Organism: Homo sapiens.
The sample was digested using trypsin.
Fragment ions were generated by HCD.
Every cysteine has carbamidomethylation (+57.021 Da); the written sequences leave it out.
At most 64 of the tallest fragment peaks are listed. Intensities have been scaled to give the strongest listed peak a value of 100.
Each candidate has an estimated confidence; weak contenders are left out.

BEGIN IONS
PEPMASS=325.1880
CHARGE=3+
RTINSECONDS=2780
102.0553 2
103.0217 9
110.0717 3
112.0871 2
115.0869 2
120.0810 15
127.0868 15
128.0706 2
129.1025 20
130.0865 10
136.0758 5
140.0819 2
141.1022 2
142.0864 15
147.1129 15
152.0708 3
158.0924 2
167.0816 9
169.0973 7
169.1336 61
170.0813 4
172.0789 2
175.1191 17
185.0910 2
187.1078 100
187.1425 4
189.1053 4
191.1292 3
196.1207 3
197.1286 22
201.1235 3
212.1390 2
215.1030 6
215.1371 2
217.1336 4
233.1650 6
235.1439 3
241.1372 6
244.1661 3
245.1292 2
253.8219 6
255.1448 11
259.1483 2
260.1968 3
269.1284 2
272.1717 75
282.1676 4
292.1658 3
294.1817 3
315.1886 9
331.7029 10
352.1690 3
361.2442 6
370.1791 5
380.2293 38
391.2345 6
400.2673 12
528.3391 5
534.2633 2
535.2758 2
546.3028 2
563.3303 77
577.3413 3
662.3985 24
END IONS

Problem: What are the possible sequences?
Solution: DVPVYKPR 99%

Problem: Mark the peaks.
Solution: 187.11 -> a2 | 563.33 -> y4 | 272.17 -> y2 | 169.13 -> int(VP-CO) | 380.23 -> y6 2+ | 662.40 -> y5 | 197.13 -> int(VP) | 175.12 -> y1 | 400.27 -> y3 | 255.14 -> y2-NH3 | 331.70 -> y5 2+ | 215.10 -> b2 | 253.82 -> y6 3+ | 391.23 -> int(VYK) | 136.08 -> imm Y | 282.17 -> y4 2+ | 292.17 -> int(YK) | 546.30 -> y4-NH3 | 158.09 -> y1-NH3 | 112.09 -> imm R-NH3